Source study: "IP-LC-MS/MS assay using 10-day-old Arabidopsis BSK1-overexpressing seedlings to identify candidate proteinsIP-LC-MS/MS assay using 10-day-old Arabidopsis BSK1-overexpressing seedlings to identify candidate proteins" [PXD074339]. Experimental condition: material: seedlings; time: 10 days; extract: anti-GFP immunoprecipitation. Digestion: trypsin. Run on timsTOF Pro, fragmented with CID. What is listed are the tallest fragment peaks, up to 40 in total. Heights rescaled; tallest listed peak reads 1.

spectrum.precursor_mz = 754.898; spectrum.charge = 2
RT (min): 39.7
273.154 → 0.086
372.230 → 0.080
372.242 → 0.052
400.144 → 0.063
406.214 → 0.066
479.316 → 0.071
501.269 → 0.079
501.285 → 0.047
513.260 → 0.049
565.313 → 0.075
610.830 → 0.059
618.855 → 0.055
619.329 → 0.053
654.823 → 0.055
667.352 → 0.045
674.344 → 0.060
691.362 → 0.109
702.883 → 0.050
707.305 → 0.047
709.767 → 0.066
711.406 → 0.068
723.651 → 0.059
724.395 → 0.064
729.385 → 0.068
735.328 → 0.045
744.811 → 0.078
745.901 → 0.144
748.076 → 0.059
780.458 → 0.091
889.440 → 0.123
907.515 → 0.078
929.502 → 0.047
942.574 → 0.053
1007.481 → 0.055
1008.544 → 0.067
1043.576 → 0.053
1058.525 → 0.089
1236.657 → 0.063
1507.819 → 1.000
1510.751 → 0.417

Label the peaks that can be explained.
b(3) = 273.154; b(4) = 372.230; b(5) = 501.269; y(5) = 667.352; y(12)-NH3++ = 702.883; b(7) = 729.385; p-H2O++ = 745.901; b(9) = 929.502; y(8) = 1008.544; y(10) = 1236.657

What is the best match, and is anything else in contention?
SGKVEEVLSLYER
Confidence in the match: confident
Could also be: -

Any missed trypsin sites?
Yes; the enzyme missed 1, after K3.